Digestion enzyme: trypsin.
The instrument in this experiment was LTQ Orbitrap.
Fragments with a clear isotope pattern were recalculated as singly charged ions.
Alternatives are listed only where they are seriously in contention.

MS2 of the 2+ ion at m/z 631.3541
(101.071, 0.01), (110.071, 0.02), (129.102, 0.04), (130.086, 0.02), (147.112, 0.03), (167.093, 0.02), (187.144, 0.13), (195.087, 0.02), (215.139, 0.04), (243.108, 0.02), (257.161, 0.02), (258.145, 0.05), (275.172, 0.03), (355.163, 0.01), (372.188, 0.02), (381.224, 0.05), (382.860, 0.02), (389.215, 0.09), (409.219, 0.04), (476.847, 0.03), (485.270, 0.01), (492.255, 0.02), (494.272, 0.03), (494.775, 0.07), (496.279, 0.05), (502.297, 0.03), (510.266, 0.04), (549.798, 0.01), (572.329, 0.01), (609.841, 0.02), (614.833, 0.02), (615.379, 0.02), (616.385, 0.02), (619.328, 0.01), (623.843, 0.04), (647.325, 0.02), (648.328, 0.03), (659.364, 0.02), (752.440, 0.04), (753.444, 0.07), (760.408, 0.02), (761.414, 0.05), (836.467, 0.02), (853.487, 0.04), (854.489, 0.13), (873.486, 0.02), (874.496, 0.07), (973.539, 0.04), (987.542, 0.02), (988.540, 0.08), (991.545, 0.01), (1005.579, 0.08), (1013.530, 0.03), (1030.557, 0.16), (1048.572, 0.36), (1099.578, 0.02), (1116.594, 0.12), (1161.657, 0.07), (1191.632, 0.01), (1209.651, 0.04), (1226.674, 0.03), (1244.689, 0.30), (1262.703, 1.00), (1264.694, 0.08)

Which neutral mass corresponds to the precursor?
Evaluating 2 × (m/z − 1.00728) gives 1260.694 Da.

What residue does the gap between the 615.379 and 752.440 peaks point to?
The gap equals 137.061 and corresponds to histidine (H), which has a residue mass of 137.059.

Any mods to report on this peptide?
No, none.

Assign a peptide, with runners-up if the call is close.
TLGHTHLLNQK
Certainty: 99%

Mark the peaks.
imm(Q) 101.071
imm(H) 110.071
y1-H2O 129.102
y1-NH3 130.086
y1 147.112
a2 187.144
b2 215.139
y2-H2O 257.161
y2-NH3 258.145
y2 275.172
y3-NH3 372.188
a4 381.224
y3 389.215
b4 409.219
y4-NH3 485.270
b5-H2O 492.255
b9^2 494.272
y4 502.297
b5 510.266
y5 615.379
a6 619.328
b6 647.325
y6 752.440
b7 760.408
y7-NH3 836.467
y7 853.487
b8 873.486
b9 987.542

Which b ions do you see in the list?
b2, b4, b5, b6, b7, b8 and b9.

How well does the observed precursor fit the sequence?
From the calculated m/z, 631.3542, an error of -0.2 ppm follows.

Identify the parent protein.
Flagellin (TDE_1004, Q73NZ6), residues 15 to 25.